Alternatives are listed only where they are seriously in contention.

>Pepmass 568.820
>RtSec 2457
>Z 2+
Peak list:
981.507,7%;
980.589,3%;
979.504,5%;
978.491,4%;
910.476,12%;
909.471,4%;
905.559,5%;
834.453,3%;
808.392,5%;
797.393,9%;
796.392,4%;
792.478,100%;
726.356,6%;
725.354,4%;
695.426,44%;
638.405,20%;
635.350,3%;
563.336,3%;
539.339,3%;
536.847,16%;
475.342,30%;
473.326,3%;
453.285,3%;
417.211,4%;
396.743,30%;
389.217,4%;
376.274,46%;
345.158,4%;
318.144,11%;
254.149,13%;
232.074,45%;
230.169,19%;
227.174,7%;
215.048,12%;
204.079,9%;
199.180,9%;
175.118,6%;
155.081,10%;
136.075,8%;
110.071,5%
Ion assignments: y1 at 376.274, y2 at 475.342, y3 at 638.405, y4 at 695.426, y5 at 792.478, y5²⁺ at 396.743, y6 at 905.559, y6²⁺ at 453.285, b2 at 232.074, b3 at 345.158, a2 at 204.079, internal PG at 155.081, internal PGY at 318.144, internal PGYV at 417.211, immonium Y at 136.075, whole tag at 230.169
Proposed sequence: AC[Carbamidomethyl]LPGYVK[TMT6plex]
Estimated probability: 99%
Share of listed intensity explained: 72% | Organism: Felis catus | Stretches of unproven order: A1-C2

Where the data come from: The sample was obtained from Felis catus. Recorded for this sample: material: kidney cortex. Enzyme: trypsin. The measurements were made on Orbitrap Fusion Lumos.